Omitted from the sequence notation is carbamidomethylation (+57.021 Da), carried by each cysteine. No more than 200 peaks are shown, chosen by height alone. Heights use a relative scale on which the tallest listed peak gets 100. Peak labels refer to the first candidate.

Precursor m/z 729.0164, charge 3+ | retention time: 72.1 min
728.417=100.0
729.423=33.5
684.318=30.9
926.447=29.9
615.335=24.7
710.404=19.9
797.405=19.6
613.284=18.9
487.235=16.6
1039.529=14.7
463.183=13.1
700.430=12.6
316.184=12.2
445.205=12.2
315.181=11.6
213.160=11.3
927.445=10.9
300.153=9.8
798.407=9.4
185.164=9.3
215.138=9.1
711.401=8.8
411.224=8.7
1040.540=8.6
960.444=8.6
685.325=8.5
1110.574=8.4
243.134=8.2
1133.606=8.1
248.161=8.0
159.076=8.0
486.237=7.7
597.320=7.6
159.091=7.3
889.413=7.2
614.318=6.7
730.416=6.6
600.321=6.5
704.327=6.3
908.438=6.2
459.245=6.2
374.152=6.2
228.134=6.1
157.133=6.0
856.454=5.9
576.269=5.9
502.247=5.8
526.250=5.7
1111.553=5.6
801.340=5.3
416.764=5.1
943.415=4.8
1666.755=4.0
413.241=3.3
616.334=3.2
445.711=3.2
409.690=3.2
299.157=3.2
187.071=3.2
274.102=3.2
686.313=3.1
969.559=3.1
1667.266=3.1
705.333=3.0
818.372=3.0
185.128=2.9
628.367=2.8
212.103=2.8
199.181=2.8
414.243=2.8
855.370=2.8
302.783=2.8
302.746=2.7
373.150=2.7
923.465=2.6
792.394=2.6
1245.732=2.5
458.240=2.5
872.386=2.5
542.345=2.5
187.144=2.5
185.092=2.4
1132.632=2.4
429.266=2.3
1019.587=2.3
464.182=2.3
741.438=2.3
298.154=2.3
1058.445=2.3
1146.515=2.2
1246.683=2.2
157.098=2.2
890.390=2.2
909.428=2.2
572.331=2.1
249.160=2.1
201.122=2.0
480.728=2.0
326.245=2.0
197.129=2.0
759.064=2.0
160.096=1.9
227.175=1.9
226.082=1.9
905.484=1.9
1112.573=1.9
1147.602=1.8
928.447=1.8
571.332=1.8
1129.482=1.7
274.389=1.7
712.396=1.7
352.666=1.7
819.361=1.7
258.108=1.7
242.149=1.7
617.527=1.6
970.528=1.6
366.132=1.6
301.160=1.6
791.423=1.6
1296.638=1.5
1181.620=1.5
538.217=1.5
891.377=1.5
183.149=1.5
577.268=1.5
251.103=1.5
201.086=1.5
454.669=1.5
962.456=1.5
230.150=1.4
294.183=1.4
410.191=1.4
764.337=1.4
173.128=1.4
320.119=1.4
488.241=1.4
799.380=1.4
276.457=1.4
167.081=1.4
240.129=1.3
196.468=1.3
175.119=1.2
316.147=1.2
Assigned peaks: {"684.32": "y6+", "926.45": "y8+", "797.41": "y7+", "613.28": "y5+", "1039.53": "y9+", "463.18": "PSYD internal", "927.45": "y8+ isotope", "798.41": "y7+ isotope", "411.22": "y3+", "1040.54": "y9+ isotope", "685.33": "y6+ isotope", "1110.57": "y10+", "248.16": "y2+", "159.08": "a2+", "704.33": "PSYDLQ internal", "908.44": "y8-H2O+", "576.27": "PSYDL internal", "526.25": "y4+", "187.07": "b2+", "274.10": "ASD internal", "705.33": "PSYDLQ internal isotope", "872.39": "b8-H2O+", "464.18": "PSYD internal isotope", "1058.45": "b10-NH3+", "1146.52": "b11+", "890.39": "b8+", "909.43": "y8-NH3+", "928.45": "y8+ 2nd isotope", "1129.48": "b11-NH3+", "366.13": "SYD internal", "577.27": "PSYDL internal isotope", "230.15": "y2-H2O+"}
Ranking:
- GEPSYDLQNAAIEIASDYTK	99%
Modified residues: none
Monoisotopic mass: 2184.0223 Da
Explained intensity: 30%
Bonds covered: 11 of 19
Precursor neutral mass: 2184.027 Da

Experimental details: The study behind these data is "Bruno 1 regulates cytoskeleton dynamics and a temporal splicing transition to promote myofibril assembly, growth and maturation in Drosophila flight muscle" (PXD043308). The sample was prepared from Drosophila melanogaster. Sample details: material: flight muscle. Digestion of the proteins employed trypsin. Instrument: Q Exactive HF, HCD.